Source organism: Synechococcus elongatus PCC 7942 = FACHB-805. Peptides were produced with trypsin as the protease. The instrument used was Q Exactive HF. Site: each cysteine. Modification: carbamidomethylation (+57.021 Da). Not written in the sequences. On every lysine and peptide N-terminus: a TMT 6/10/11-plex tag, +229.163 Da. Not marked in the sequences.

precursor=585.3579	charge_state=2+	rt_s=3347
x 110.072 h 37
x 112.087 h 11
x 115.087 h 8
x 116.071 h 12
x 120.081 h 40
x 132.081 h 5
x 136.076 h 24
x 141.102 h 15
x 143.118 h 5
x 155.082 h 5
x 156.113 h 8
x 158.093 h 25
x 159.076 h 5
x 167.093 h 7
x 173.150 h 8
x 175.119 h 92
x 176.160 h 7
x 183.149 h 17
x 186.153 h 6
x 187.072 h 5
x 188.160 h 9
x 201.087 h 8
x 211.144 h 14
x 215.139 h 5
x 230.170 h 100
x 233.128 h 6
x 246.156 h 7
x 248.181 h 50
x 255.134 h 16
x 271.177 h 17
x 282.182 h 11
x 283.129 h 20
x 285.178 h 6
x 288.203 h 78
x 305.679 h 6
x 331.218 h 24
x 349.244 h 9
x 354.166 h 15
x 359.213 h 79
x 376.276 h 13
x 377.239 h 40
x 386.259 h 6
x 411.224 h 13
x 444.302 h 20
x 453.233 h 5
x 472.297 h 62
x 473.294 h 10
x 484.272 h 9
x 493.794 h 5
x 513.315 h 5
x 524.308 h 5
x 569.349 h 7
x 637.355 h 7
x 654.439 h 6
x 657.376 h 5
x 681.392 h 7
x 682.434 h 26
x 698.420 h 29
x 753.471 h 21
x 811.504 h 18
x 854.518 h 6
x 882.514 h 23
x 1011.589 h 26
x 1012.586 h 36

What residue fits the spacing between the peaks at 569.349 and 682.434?
Between the peaks lies a gap of 113.085, matching leucine or isoleucine (L/I), for which the residue mass is 113.084.

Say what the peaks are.
175.12: y1
288.20: y2
698.42: y6
811.50: y7
359.21: b1
472.30: b2
569.35: b3
682.43: b4
753.47: b5
882.51: b6
158.09: y1-NH3
271.18: y2-NH3
681.39: y6-NH3
331.22: a1
444.30: a2
654.44: a4
854.52: a6
183.15: internal IP-CO
201.09: internal AE
211.14: internal IP
282.18: internal PLA
411.22: internal PLAE
524.31: internal PLAEL
112.09: immonium R-NH3
230.17: intact tag

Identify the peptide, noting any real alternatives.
{"EIPLAELR": "firm"}

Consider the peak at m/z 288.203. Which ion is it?
Assignment for m/z 288.203: y2, i.e. the last 2 residues (LR), charge 1+.

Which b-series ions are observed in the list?
b1, b2, b3, b4, b5 and b6.

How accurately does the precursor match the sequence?
-0.5 ppm, based on a calculated m/z of 585.3582.

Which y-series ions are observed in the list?
y1, y2, y6 and y7.